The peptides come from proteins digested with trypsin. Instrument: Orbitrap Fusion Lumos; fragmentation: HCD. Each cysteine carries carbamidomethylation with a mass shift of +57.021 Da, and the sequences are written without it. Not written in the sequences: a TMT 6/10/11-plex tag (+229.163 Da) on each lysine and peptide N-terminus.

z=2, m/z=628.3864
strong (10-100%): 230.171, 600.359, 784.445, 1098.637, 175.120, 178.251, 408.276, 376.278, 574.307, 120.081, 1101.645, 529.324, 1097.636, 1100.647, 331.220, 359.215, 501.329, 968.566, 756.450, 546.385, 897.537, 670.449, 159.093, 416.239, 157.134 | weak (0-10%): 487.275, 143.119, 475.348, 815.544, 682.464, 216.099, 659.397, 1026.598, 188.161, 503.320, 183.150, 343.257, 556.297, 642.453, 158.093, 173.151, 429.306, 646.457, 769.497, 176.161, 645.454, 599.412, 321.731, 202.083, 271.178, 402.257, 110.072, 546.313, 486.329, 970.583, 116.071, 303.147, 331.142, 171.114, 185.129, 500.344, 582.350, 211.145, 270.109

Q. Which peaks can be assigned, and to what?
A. y1 175.12, y6 682.46, y7 769.50, b1 359.22, b2 487.28, b3 574.31, b5 784.45, b6 897.54, b7 968.57, y1-17 158.09, y2-17 271.18, b3-18 556.30, a1 331.22, a3 546.31, a5 756.45, cleaved tag 230.17

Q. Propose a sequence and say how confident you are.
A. EQSPLLALR, 99%

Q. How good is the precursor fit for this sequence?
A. Theoretical m/z = 628.3822, thus error = +6.7 ppm.